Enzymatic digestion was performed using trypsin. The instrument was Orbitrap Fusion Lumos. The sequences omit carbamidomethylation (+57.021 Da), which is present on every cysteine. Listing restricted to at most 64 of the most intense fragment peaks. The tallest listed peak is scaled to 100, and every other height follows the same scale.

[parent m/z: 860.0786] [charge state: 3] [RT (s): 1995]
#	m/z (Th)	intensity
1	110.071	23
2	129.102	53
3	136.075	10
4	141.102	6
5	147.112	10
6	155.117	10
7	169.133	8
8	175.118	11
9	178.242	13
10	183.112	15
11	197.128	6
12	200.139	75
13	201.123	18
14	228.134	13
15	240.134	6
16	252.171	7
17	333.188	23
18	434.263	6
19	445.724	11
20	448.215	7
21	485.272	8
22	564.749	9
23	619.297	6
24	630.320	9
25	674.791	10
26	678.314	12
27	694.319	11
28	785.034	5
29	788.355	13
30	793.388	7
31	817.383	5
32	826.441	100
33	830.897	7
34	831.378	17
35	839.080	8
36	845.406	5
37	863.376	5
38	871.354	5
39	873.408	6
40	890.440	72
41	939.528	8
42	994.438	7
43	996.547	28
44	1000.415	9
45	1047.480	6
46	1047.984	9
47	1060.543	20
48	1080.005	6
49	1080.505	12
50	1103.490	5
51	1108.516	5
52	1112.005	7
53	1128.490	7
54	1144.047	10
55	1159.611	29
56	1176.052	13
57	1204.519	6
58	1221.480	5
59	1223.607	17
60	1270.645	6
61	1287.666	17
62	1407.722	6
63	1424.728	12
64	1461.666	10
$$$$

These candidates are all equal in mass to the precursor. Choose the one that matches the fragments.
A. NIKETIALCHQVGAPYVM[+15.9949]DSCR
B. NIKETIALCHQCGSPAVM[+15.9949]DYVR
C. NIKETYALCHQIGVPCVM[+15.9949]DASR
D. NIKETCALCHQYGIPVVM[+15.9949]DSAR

NIKETCALCHQYGIPVVM[+15.9949]DSAR, choice D. How many b and y ions does each candidate match? 7 for A, 6 for B, 9 for C and 17 for D.

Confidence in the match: 99%
Assigned peaks: y1 = 175.118; y3 = 333.188; y4 = 448.215; y6 = 694.319; y7 = 793.388; y8 = 890.440; y8++ = 445.724; y10 = 1060.543; y11 = 1223.607; y18++ = 1047.480; y19++ = 1112.005; y20++ = 1176.052; b2 = 228.134; b4 = 485.272; b7 = 817.383; b11++ = 678.314; b13++ = 788.355; y6-CH4SO = 630.320; y8-CH4SO = 826.441; y8-NH3 = 873.408; y9-CH4SO = 939.528; y10-CH4SO = 996.547; y11-CH4SO = 1159.611; y12-CH4SO = 1287.666; y13-CH4SO = 1424.728; y19-CH4SO++ = 1080.005; y19-NH3++ = 1103.490; y20-CH4SO++ = 1144.047; a2 = 200.139; int(PV-CO) = 169.133; int(PV) = 197.128; H immonium = 110.071; Y immonium = 136.075; y18++ M+1 = 1047.984; y19-CH4SO++ M+1 = 1080.505